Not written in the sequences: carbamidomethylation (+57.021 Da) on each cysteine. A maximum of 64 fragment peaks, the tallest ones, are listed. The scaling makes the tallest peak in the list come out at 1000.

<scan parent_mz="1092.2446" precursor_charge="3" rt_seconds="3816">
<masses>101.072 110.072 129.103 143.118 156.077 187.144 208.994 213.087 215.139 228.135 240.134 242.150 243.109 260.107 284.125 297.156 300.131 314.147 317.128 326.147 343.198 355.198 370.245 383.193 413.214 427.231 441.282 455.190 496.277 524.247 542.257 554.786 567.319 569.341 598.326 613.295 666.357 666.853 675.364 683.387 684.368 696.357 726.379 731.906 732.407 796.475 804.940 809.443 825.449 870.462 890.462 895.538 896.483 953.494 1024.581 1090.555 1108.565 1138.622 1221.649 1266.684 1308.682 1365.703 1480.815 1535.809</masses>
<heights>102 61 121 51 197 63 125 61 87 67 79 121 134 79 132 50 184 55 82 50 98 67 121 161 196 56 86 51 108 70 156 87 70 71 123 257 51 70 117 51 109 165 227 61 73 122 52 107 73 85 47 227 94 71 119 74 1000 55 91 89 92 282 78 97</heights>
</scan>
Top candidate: KQIAQNLVENGATLQMGIGSIPDAVLAELGSH (very high, 99%)
Calculated monoisotopic mass: 3273.7027 Da
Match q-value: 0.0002
Neutral mass: 3273.712 Da
Ions assigned:
| m/z | ion |
|---|---|
| 1108.565 | y11 |
| 1365.703 | y14 |
| 613.295 | y6 |
| 726.379 | y7 |
| 895.538 | b8 |
| 156.077 | y1 |
| 413.214 | y4 |
| 300.131 | y3 |
| 383.193 | int. PDAV |
| 542.257 | y5 |
| 243.109 | y2 |
| 284.125 | int. PDA |
| 598.326 | b11^2 |
| 796.475 | b7 |
| 242.150 | int. QI |
| 370.245 | b3 |
| 1024.581 | b9 |
| 675.364 | b13-H2O^2 |
| 684.368 | b13^2 |
| 496.277 | int. PDAVL |
| 101.072 | imm Q |
| 343.198 | int. TLQ |
| 1535.809 | y16 |
| 896.483 | y9 |
| 1308.682 | y13 |
| 1221.649 | y12 |
| 1266.684 | b12 |
| 215.139 | int. TL |
| 554.786 | y11^2 |
| 441.282 | b4 |
| 870.462 | b16^2 |
| 317.128 | int. QMG |
| 260.107 | int. QM |
| 240.134 | b2-NH3 |
| 1480.815 | b14 |
| 1090.555 | y11-H2O |
| 825.449 | y8 |
| 732.407 | b14-H2O^2 isotope |
| 569.341 | b5 |
| 524.247 | y5-H2O |
| 355.198 | int. GSIP |
| 228.135 | int. NL |
| 187.144 | int. TL-CO |
| 110.072 | imm H |
| 731.906 | b14-H2O^2 |
| 213.087 | int. PD |
| 427.231 | int. IAQN |
| 1138.622 | b10 |
| 314.147 | int. AQN |
| 804.940 | b15^2 |
| 666.357 | b6-NH3 |
| 683.387 | b6 |
| 890.462 | b17-NH3^2 |

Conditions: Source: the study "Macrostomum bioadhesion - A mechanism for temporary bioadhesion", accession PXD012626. The sample comes from Macrostomum lignano. Sample conditions: strain: DV1; material: tail tissue; extract: deglycosylated. Protein digestion was performed with Lys-N. How were the spectra acquired? On Q Exactive, using HCD.